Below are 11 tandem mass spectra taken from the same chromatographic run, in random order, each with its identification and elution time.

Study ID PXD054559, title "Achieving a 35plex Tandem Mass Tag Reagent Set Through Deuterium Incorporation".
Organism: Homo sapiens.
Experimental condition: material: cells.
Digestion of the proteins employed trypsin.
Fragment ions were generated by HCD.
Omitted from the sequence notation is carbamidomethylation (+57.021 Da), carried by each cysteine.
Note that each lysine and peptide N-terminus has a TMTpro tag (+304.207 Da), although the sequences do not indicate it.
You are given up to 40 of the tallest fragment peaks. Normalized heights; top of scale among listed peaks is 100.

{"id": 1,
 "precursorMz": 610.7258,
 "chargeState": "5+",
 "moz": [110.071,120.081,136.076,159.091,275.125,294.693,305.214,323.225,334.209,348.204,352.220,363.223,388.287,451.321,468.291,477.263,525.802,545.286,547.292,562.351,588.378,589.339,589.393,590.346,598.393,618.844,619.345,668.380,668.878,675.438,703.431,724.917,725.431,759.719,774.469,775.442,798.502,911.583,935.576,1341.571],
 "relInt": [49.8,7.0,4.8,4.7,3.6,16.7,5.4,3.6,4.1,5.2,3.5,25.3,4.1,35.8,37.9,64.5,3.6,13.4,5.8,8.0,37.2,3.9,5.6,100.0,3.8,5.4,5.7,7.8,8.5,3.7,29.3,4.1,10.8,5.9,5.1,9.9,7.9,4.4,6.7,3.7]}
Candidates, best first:
1) GDLLASGSDDQHTIVWDPLHHK (confidence 99%)
Matched peaks: y1+ at 451.32, y2+ at 588.38, y2++ at 294.69, y3+ at 725.43, y3++ at 363.22, y5+ at 935.58, y5++ at 468.29, y6++ at 525.80, y7++ at 618.84, y8++ at 668.38, y9++ at 724.92, y10++ at 775.44, b2+ at 477.26, b3+ at 590.35, b4+ at 703.43, b5+ at 774.47, a3+ at 562.35, a4+ at 675.44, internal-HH at 275.13, internal-PLH at 348.20, H immonium at 110.07, W immonium at 159.09, tag ion at 305.21, y7++ iso1 at 619.35, y8++ iso1 at 668.88
RT (min): 64.7

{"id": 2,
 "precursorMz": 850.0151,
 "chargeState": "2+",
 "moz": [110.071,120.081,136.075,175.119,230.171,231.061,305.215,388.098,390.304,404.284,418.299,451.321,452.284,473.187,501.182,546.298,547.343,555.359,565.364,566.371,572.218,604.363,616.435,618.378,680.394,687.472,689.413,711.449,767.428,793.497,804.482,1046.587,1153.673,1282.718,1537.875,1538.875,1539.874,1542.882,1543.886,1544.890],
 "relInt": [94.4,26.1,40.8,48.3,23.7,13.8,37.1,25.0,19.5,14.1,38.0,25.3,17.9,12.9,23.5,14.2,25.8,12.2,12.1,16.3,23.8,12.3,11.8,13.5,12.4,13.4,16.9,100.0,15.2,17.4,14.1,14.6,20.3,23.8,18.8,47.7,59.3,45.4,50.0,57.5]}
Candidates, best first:
1) LEAALADGVPVALR (confidence 90%)
Matched peaks: y1+ at 175.12, y5+ at 555.36, y7+ at 711.45, b1+ at 418.30, b2+ at 547.34, b3+ at 618.38, b4+ at 689.41, a1+ at 390.30, tag ion at 305.22
RT (min): 84.7

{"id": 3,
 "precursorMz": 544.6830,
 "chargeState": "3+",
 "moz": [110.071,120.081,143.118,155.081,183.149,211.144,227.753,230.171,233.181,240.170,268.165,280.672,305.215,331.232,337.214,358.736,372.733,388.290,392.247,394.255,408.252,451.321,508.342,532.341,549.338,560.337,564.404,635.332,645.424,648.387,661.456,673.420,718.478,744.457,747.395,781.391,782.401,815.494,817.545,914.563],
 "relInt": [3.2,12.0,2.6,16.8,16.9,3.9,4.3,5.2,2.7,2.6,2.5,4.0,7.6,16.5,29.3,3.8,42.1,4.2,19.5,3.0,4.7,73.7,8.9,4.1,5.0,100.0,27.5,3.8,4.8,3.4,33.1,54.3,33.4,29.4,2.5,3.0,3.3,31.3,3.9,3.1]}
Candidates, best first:
1) SPAIAAVGPIK (confidence 99%)
Matched peaks: y1+ at 451.32, y2+ at 564.40, y3+ at 661.46, y3++ at 331.23, y4+ at 718.48, y5+ at 817.55, b1+ at 392.25, b3+ at 560.34, b4+ at 673.42, b5+ at 744.46, b6+ at 815.49, b7+ at 914.56, a3+ at 532.34, a4+ at 645.42, internal-GP at 155.08, internal-PI-CO at 183.15, internal-PI at 211.14, internal-GPI at 268.17, tag ion at 305.22
RT (min): 54.7

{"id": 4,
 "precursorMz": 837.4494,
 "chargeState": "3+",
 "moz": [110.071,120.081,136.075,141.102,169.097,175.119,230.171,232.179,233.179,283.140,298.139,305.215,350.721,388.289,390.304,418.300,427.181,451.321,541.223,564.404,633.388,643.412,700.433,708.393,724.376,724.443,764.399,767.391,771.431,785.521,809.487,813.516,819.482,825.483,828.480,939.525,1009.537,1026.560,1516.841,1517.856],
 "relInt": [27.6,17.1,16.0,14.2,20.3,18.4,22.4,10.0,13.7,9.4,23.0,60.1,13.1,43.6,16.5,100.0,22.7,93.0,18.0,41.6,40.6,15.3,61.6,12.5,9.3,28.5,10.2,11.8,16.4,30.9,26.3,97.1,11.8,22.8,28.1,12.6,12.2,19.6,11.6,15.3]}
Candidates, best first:
1) LPQGLPAEENMSNTCLK (confidence 99%)
Matched peaks: y1+ at 451.32, y2+ at 564.40, y3+ at 724.44, y4+ at 825.48, y5+ at 939.53, y6+ at 1026.56, b1+ at 418.30, b3+ at 643.41, b4+ at 700.43, b5+ at 813.52, y6-NH3+ at 1009.54, a1+ at 390.30, a5+ at 785.52, internal-PA-CO at 141.10, internal-PA at 169.10, internal-PQG at 283.14, internal-PAE at 298.14, internal-PAEE at 427.18, internal-PAEEN at 541.22, tag ion at 305.22
RT (min): 65.9

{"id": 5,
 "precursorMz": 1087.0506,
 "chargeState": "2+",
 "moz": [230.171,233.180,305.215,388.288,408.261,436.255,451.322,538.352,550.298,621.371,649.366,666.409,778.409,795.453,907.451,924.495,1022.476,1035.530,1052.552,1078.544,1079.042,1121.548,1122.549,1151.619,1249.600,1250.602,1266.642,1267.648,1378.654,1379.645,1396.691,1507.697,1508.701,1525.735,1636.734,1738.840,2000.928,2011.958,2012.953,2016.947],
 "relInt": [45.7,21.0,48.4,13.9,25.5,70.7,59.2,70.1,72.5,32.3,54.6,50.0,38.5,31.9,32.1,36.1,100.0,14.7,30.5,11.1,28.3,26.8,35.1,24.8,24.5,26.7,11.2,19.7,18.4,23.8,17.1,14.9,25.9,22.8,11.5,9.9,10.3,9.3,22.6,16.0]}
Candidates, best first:
1) MNVEEDVQEEQSK (confidence 99%)
Matched peaks: y1+ at 451.32, y2+ at 538.35, y3+ at 666.41, y4+ at 795.45, y5+ at 924.50, y6+ at 1052.55, y7+ at 1151.62, y8+ at 1266.64, b1+ at 436.26, b2+ at 550.30, b3+ at 649.37, b4+ at 778.41, b5+ at 907.45, b6+ at 1022.48, b7+ at 1121.55, b8+ at 1249.60, b9+ at 1378.65, b10+ at 1507.70, y6-NH3+ at 1035.53, a1+ at 408.26, a3+ at 621.37, prec-NH3++ at 1078.54, tag ion at 305.22, b7+ iso1 at 1122.55, b8+ iso1 at 1250.60, b9+ iso1 at 1379.65, b10+ iso1 at 1508.70
RT (min): 38.1

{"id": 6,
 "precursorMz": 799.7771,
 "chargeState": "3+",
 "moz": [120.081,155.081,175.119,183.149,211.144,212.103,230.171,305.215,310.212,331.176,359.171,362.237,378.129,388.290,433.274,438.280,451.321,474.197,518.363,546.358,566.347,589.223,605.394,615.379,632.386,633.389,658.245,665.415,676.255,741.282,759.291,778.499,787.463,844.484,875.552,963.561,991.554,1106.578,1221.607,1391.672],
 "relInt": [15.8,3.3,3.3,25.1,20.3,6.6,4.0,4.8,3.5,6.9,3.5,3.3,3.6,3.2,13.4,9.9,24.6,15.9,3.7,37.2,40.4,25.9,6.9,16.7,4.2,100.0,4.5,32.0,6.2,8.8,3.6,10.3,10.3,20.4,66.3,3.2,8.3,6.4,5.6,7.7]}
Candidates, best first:
1) GALSPGGFDDSTLPLVDK (confidence 99%)
Matched peaks: y1+ at 451.32, y2+ at 566.35, y3+ at 665.42, y4+ at 778.50, y5+ at 875.55, y5++ at 438.28, b1+ at 362.24, b2+ at 433.27, b3+ at 546.36, b4+ at 633.39, b6+ at 787.46, b7+ at 844.48, b8+ at 991.55, b9+ at 1106.58, b10+ at 1221.61, b4-H2O+ at 615.38, b12-H2O+ at 1391.67, a3+ at 518.36, a4+ at 605.39, a8+ at 963.56, internal-PG at 155.08, internal-LP-CO at 183.15, internal-LP at 211.14, internal-PGG at 212.10, internal-PLV at 310.21, internal-PGGF at 359.17, internal-FDD at 378.13, internal-PGGFD at 474.20, internal-PGGFDD at 589.22, F immonium at 120.08, tag ion at 305.22
RT (min): 83.2

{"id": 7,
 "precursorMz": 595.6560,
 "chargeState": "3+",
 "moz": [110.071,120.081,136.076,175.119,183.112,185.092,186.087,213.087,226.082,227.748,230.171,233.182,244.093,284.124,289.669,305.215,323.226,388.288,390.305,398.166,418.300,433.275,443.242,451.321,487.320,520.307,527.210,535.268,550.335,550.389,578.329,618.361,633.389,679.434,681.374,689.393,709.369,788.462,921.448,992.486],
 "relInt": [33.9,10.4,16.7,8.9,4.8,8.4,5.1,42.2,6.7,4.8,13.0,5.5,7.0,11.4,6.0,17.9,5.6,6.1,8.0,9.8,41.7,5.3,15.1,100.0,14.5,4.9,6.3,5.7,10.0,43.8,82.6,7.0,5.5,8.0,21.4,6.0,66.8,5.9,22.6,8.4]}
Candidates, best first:
1) LCMPDANEVK (confidence 99%)
Matched peaks: y1+ at 451.32, y2+ at 550.39, y3+ at 679.43, b1+ at 418.30, b2+ at 578.33, b3+ at 709.37, b5+ at 921.45, b6+ at 992.49, a1+ at 390.31, a2+ at 550.34, a3+ at 681.37, internal-PD-CO at 185.09, internal-AN at 186.09, internal-PD at 213.09, internal-NE-H2O at 226.08, internal-NE at 244.09, internal-PDA at 284.12, internal-PDAN at 398.17, internal-PDANE at 527.21, tag ion at 305.22
RT (min): 52.1

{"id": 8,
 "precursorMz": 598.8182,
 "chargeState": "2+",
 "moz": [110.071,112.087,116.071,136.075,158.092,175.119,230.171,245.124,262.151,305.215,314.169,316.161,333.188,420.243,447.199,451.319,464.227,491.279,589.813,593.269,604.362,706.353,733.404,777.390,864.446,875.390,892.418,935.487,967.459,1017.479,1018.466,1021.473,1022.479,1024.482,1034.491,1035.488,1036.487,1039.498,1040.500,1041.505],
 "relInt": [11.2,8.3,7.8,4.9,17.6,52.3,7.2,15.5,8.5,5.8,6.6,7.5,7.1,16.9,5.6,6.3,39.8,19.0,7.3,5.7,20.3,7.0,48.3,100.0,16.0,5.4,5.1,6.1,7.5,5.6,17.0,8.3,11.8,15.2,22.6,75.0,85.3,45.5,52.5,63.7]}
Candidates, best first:
1) DAIEMASR (confidence 99%)
Matched peaks: y1+ at 175.12, y2+ at 262.15, y3+ at 333.19, y4+ at 464.23, y5+ at 593.27, y6+ at 706.35, y7+ at 777.39, b1+ at 420.24, b2+ at 491.28, b3+ at 604.36, b4+ at 733.40, b5+ at 864.45, b6+ at 935.49, y1-NH3+ at 158.09, y2-NH3+ at 245.12, y3-NH3+ at 316.16, y4-NH3+ at 447.20, prec-H2O++ at 589.81, internal-AIE at 314.17, R-NH3 immonium at 112.09, tag ion at 305.22
RT (min): 20.7

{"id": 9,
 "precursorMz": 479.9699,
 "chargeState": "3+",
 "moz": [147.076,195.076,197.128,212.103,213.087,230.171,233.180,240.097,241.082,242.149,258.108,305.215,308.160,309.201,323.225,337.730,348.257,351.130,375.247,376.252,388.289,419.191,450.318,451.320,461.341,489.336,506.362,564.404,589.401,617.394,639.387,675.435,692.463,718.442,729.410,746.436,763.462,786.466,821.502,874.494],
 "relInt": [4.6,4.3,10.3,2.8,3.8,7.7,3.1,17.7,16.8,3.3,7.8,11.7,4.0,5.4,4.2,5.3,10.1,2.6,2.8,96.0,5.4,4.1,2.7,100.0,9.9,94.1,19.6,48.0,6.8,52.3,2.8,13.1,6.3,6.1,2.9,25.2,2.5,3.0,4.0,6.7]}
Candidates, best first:
1) ALQEQLK (confidence 99%)
Matched peaks: y1+ at 451.32, y2+ at 564.40, y3+ at 692.46, y4+ at 821.50, b1+ at 376.25, b2+ at 489.34, b3+ at 617.39, b4+ at 746.44, b5+ at 874.49, y3-NH3+ at 675.44, b4-NH3+ at 729.41, a1+ at 348.26, a2+ at 461.34, a3+ at 589.40, a4+ at 718.44, internal-QE-H2O at 240.10, internal-LQ at 242.15, internal-QE at 258.11, tag ion at 305.22
RT (min): 34.8

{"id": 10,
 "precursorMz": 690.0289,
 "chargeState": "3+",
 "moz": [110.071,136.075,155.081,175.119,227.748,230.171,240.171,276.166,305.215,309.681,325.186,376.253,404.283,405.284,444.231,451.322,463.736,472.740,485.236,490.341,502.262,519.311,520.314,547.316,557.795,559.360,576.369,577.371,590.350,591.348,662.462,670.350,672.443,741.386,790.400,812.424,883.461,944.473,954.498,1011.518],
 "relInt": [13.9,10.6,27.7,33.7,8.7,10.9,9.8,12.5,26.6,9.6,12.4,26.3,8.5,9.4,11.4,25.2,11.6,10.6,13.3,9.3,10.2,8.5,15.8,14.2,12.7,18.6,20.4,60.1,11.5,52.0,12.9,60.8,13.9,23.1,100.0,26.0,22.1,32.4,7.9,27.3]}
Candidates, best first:
1) AGGGAGDPGLGAAAAPAPETR (confidence 99%)
Matched peaks: y1+ at 175.12, y2+ at 276.17, y4+ at 502.26, y6+ at 670.35, y7+ at 741.39, y8+ at 812.42, y9+ at 883.46, y10+ at 954.50, y11+ at 1011.52, b1+ at 376.25, b4+ at 547.32, b7+ at 790.40, b9+ at 944.47, y4-NH3+ at 485.24, internal-PG at 155.08, internal-PGLG at 325.19, tag ion at 305.22
RT (min): 26.6

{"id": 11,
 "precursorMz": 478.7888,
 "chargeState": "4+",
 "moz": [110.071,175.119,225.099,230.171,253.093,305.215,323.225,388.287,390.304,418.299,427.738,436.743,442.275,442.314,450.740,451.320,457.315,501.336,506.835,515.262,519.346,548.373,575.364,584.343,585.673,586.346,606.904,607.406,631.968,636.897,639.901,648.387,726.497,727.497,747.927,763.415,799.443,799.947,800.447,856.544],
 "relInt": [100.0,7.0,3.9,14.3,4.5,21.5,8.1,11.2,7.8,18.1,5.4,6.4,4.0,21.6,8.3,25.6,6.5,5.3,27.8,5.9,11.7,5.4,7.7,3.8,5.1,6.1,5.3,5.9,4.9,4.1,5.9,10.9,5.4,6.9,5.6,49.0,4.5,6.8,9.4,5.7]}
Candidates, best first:
1) ITEDHEKK (confidence 99%)
Matched peaks: y1+ at 451.32, y2++ at 442.31, y3++ at 506.84, y4++ at 575.36, y7++ at 747.93, b1+ at 418.30, b2+ at 519.35, b3+ at 648.39, b4+ at 763.42, b5++ at 450.74, b6++ at 515.26, b2-H2O+ at 501.34, a1+ at 390.30, internal-DH-CO at 225.10, internal-DH at 253.09, H immonium at 110.07, tag ion at 305.22
RT (min): 16.8